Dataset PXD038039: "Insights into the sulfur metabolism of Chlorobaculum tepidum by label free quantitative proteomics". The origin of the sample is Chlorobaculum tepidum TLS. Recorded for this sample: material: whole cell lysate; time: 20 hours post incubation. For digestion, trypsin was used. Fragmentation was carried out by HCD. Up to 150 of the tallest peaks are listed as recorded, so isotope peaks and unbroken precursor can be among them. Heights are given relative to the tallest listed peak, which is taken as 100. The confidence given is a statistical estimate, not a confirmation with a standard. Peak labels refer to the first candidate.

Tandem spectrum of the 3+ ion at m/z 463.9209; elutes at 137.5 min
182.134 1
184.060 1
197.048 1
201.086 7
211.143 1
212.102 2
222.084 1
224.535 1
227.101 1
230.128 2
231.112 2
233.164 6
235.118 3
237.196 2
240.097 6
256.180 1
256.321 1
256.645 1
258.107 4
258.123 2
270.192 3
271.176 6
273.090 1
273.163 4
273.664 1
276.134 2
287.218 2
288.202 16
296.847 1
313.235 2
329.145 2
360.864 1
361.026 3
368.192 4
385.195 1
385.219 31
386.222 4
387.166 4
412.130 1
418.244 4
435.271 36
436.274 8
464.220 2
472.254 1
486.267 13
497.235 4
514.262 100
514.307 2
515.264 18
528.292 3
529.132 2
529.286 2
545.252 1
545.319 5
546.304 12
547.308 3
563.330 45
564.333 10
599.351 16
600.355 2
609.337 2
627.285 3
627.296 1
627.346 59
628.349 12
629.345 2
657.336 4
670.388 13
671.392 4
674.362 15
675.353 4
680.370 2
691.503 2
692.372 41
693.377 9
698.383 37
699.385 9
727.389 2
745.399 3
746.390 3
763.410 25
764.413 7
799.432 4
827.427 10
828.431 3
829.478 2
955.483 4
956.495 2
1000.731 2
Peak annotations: 201.09 = AE internal, 240.10 = EQ-H2O internal, 258.11 = EQ internal, 270.19 = b2, 271.18 = y2-NH3, 276.13 = QF internal, 288.20 = y2, 329.15 = AEQ internal, 368.19 = b3-NH3, 385.22 = b3, 386.22 = b3 isotope, 418.24 = y3-NH3, 435.27 = y3, 436.27 = y3 isotope, 486.27 = a4, 497.24 = b4-NH3, 514.26 = b4, 515.26 = b4 isotope, 545.32 = y4-H2O, 546.30 = y4-NH3, 547.31 = y4-NH3 isotope, 563.33 = y4, 564.33 = y4 isotope, 599.35 = a5, 600.36 = a5 isotope, 609.34 = b5-H2O, 627.35 = b5, 628.35 = b5 isotope, 670.39 = a6, 671.39 = a6 isotope, 674.36 = y5-H2O, 680.37 = b6-H2O, 692.37 = y5, 693.38 = y5 isotope, 698.38 = b6, 699.39 = b6 isotope, 745.40 = y6-H2O, 763.41 = y6, 764.41 = y6 isotope, 799.43 = a7, 827.43 = b7, 828.43 = b7 isotope, 955.48 = b8
Plausible peptides:
  RLDELAEQFIR, probability 0.99
Molecular formula: C61H100N18O19; Theoretical neutral mass: 1388.7412 Da; Backbone bonds with an ion: 8 of 10; Protein: Methionine aminopeptidase (map, Q8KAJ2); Organism: Chlorobaculum tepidum; Precursor neutral mass: 1388.741 Da